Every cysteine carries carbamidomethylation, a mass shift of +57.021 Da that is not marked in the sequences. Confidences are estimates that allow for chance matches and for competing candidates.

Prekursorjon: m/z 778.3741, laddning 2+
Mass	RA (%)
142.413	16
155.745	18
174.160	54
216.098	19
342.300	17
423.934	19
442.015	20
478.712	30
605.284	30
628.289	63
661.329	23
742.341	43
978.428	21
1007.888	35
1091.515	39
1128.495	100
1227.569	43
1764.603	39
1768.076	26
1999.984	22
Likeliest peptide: GASIVGSDESFAM[Oxidation]IR - 0.60
Assigned peaks: 216.098 -> b3, 605.284 -> y11-H2O^2, 1128.495 -> y10, 1227.569 -> y11

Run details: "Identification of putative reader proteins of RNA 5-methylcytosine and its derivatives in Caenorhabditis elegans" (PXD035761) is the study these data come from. Origin (species): Caenorhabditis elegans. The enzyme used for digestion was trypsin. Spectra from Q Exactive. The software merged each recognised isotope cluster into one peak at charge 1.